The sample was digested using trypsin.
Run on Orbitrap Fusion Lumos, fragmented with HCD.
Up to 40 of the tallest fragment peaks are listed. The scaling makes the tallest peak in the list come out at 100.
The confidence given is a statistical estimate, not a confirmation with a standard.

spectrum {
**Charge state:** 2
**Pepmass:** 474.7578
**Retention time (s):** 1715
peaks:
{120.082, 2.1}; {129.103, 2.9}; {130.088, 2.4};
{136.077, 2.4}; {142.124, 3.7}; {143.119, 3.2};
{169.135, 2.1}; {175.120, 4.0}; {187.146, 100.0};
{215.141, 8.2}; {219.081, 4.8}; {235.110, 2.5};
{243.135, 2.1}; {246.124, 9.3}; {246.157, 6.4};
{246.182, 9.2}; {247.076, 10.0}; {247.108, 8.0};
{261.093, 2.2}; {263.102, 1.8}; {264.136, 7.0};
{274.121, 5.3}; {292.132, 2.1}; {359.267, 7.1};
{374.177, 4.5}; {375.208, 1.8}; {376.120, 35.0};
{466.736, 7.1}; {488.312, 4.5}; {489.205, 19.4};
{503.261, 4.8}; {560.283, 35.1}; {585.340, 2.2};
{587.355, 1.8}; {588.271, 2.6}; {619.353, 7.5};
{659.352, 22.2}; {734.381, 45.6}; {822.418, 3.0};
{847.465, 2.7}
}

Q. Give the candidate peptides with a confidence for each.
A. TIDMELVK (confident)

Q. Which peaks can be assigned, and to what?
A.
187.146,a2
734.381,y6
376.120,internal DME
489.205,internal IDME
247.076,internal DM
246.182,y2
215.141,b2
619.353,y5
359.267,y3
219.081,internal DM-CO
374.177,internal MEL
488.312,y4
129.103,y1-H2O
847.465,y7
130.088,y1-NH3
261.093,internal ME
243.135,internal EL

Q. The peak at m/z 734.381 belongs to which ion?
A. The ion y6 accounts for m/z 734.381: the last 6 residues (DMELVK), charge 1+.